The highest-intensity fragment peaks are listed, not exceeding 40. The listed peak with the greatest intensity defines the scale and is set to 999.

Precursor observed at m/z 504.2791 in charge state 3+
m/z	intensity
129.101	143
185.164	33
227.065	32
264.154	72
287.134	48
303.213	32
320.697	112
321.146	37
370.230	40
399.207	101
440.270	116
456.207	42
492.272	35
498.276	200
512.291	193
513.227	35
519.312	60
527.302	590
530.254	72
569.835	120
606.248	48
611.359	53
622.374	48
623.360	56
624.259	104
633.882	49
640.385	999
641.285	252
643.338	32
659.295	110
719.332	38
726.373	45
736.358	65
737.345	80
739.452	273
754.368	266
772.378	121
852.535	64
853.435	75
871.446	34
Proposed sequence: EDKTGQLVLSHRK
How sure: 0.99
Mods: none
Theoretical neutral mass: 1509.8263 Da
Mass error: -7.2 ppm
Matched intensity: 82%
Cleavages seen: 9 of 12
From protein: 30S ribosomal protein S1 (rpsA, A5FG81)
Measured neutral mass: 1509.815 Da
Order not shown by the fragments: E1-D2, G5-Q6, R12-K13
Ions assigned:
| m/z | ion |
|---|---|
| 640.385 | y(5)+ |
| 527.302 | y(4)+ |
| 739.452 | y(6)+ |
| 754.368 | b(7)-H2O+ |
| 641.285 | b(6)-H2O+ |
| 498.276 | parent-H2O+++ |
| 129.101 | y(1)-H2O+ |
| 772.378 | b(7)+ |
| 569.835 | y(10)++ |
| 440.270 | y(3)+ |
| 320.697 | y(5)++ |
| 659.295 | b(6)+ |
| 853.435 | b(8)-H2O+ |
| 264.154 | y(4)++ |
| 852.535 | y(7)+ |
| 519.312 | y(9)++ |
| 623.360 | y(5)-NH3+ |
| 633.882 | y(11)++ |
| 287.134 | internal-TGQ |
| 622.374 | y(5)-H2O+ |
| 456.207 | b(4)-H2O+ |
| 370.230 | y(6)++ |
| 321.146 | b(6)-H2O++ |
| 513.227 | b(5)-H2O+ |
| 871.446 | b(8)+ |
| 303.213 | y(2)+ |
| 227.065 | b(2)-H2O+ |

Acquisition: Species: Flavobacterium johnsoniae UW101. Digestion enzyme: trypsin. Mass spectrometer: Orbitrap Fusion Lumos.